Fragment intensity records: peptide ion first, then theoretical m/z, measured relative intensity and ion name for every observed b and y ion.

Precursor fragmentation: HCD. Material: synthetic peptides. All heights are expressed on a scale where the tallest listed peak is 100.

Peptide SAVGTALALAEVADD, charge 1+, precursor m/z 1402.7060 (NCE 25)
419.177 5 y4+
487.251 17 b6+
548.220 4 y5+
600.335 30 b7+
671.372 78 b8+
732.341 15 y7+
784.456 73 b9+
803.378 13 y8+
855.493 84 b10+
916.462 7 y9+
984.536 100 b11+
1083.604 56 b12+
1154.642 19 b13+
1269.668 16 b14+

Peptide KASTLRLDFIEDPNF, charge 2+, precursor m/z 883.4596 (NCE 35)
166.086 9 y1+
200.139 9 b2+
280.129 34 y2+
287.171 2 b3+
377.182 100 y3+
443.261 11 b8++
492.209 10 y4+
516.795 18 b9++
573.338 12 b10++
637.859 15 b11++
657.404 8 b6+
695.372 42 b12++
743.899 5 b13++
770.488 2 b7+
800.920 5 b14++
819.412 2 y14++
885.515 36 b8+
1032.584 18 b9+
1145.668 15 b10+
1274.710 26 b11+
1389.737 63 b12+

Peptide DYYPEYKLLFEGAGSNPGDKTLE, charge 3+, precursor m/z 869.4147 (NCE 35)
148.060 60 y1+
261.145 21 y2+
279.098 100 b2+
380.198 26 y7++
437.219 3 y8++
442.161 19 b3+
490.287 11 y4+
605.314 9 y5+
662.336 11 y6+
759.388 88 y7+
873.431 11 y8+
960.463 8 y9+
969.994 6 y18++
1017.485 14 y10+
1072.499 12 b8+
1083.042 16 y20++
1145.543 13 y12+
1164.573 11 y21++
1185.583 12 b9+

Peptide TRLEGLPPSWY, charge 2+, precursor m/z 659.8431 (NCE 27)
182.081 7 y1+
258.156 1 b2+
335.698 1 b6++
368.160 11 y2+
371.240 1 b3+
384.224 9 b7++
432.751 2 b8++
455.193 1 y3+
476.267 2 b9++
500.283 3 b4+
552.245 7 y4+
557.304 3 b5+
569.306 3 b10++
649.298 77 y5+
670.388 100 b6+
762.382 1 y6+
767.441 7 b7+
864.494 1 b8+
951.526 33 b9+
1137.605 7 b10+

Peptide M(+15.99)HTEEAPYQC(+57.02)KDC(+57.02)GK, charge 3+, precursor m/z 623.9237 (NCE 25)
147.113 2 y1+
204.134 5 y2+
285.102 47 b2+
358.139 2 b6++
364.165 28 y3+
384.162 5 y6++
386.149 10 b3+
406.666 18 b7++
448.192 6 y7++
479.192 4 y4+
488.197 1 b8++
515.192 3 b4+
578.250 37 y9++
607.287 8 y5+
613.768 27 y10++
632.242 2 b10++
644.234 11 b5+
678.290 13 y11++
715.272 35 b6+
742.811 26 y12++
753.803 30 b12++
767.317 20 y6+
793.335 100 y13++
833.818 4 b13++
861.864 13 y14++
895.376 10 y7+
975.388 8 b8+
1058.439 6 y8+
1103.446 2 b9+
1155.492 6 y9+

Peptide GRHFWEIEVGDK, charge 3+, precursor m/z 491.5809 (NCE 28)
147.113 18 y1+
176.098 3 b3++
214.130 7 b2+
249.632 9 b4++
262.140 7 y2+
319.161 31 y3+
330.682 10 y6++
342.672 54 b5++
351.189 36 b3+
407.193 100 b6++
418.230 40 y4+
463.735 30 b7++
488.243 7 y8++
498.257 56 b4+
528.257 30 b8++
547.272 52 y5+
577.791 3 b9++
606.301 4 b10++
660.356 56 y6+
663.815 6 b11++
684.336 21 b5+
789.399 55 y7+
813.379 34 b6+
926.463 5 b7+
975.478 9 y8+
1055.506 4 b8+

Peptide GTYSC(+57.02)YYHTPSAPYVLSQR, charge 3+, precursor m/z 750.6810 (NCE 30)
159.076 18 b2+
175.119 12 y1+
303.178 5 y2+
322.140 3 b3+
390.210 30 y3+
409.172 6 b4+
431.743 74 y7++
467.261 5 y8++
503.294 59 y4+
559.304 5 y10++
602.362 59 y5+
609.828 3 y11++
678.357 9 y12++
765.425 37 y6+
841.420 7 y14++
862.478 100 y7+
921.436 15 y15++
933.515 8 y8+
964.952 33 y16++
1020.547 7 y9+
1038.462 10 b18++
1046.483 22 y17++
1117.600 63 y10+
1133.436 11 b9+
1218.648 18 y11+
1355.707 6 y12+
1388.558 12 b12+

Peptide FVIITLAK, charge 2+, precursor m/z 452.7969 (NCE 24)
147.113 1 y1+
218.150 2 y2+
247.144 45 b2+
329.729 5 y6++
331.234 1 y3+
360.228 5 b3+
379.263 1 y7++
432.282 8 y4+
473.312 1 b4+
545.366 20 y5+
658.450 100 y6+
757.518 7 y7+